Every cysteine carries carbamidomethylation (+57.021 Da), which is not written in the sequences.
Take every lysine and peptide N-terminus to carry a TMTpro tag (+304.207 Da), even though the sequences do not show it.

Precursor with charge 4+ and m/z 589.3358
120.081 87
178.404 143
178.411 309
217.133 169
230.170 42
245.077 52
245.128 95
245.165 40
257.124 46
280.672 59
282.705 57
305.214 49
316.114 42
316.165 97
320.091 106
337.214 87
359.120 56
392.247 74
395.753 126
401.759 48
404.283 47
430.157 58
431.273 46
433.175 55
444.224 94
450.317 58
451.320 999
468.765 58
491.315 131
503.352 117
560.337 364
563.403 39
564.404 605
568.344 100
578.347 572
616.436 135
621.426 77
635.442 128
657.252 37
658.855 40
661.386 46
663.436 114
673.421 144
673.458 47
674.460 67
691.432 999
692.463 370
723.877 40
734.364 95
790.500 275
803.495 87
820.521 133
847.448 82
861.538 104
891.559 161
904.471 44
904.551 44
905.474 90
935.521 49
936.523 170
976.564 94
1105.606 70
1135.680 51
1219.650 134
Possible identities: {"SVSLVADENPFAQGALK": "firm"}
Formula: C93[13C]14H174N22[15N]4O32 | Calculated mass: 2353.3139 Da | Precursor mass error: +0.1 ppm | Share of listed intensity explained: 73% | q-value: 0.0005 | Taxon: Homo sapiens
Annotation: y1 = 451.320, b4 = 691.432, y2 = 564.404, b3 = 578.347, y4 = 692.463, b3-H2O = 560.337, b5 = 790.500, internal PF-CO = 217.133, y6 = 891.559, b4-H2O = 673.421, b9 = 1219.650, y5 = 820.521, b2 = 491.315, y3 = 635.442, a4 = 663.436, b6 = 861.538, y8(2+) = 568.344, internal PFA = 316.165, internal PF = 245.128, internal PFAQ = 444.224, b7 = 976.564, immonium F = 120.081, y5-NH3 = 803.495, b1 = 392.247, b8 = 1105.606, internal ADEN = 430.157, y2(2+) = 282.705, internal DEN = 359.120, internal DE = 245.077, y8 = 1135.680, cleaved tag = 305.214, internal AQG = 257.124, internal ADE = 316.114

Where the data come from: Derived from Homo sapiens. Sample conditions: strain: HCT116; material: cell lysate; extract: soluble fraction after 48-58 °C heat gradient; multiplexed treatments: water control, O-acetyl-ADP-ribose, ADP-ribose, nicotinamide, NAD, AMP (1 mM each). Cleaved with trypsin. Acquired on Orbitrap Fusion Lumos with HCD.